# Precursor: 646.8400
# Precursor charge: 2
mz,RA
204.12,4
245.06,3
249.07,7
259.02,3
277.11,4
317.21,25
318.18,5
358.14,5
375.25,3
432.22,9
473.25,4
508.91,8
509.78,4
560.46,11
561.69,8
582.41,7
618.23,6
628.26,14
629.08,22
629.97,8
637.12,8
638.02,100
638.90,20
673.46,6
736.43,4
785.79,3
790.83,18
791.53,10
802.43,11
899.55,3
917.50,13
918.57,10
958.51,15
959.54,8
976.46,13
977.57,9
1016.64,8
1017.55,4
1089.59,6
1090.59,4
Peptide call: EFVDELKDIGK (0.99)
Formula: C58H93N13O20
Mass error: -0.4 ppm
Bond coverage: 9 of 10
Measured neutral mass: 1291.665 Da
Interpreted peaks: 638.02 (precursor-H2O^2+), 317.21 (y3), 958.51 (b8-H2O), 917.50 (y8), 976.46 (b8), 802.43 (y7), 560.46 (y5), 432.22 (y4), 977.57 (b8 iso1), 508.91 (y9^2+), 1016.64 (y9), 582.41 (y10^2+), 249.07 (a2), 1089.59 (b9), 673.46 (y6), 358.14 (b3-H2O), 204.12 (y2), 1017.55 (y9 iso1), 473.25 (b4-H2O), 1090.59 (b9 iso1), 277.11 (b2), 899.55 (y8-H2O), 259.02 (b2-H2O)

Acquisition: Species of origin: Populus tremula x Populus alba. Conditions of this sample: strain: INRA 717-1B4; material: leaf; extract: chitin bead affinity pull-down, SDS-PAGE gel slice in-gel tryptic digest. Enzyme: trypsin. Acquired on LTQ Orbitrap Velos. Low-resolution MS/MS; allow 0.5 m/z on fragment masses.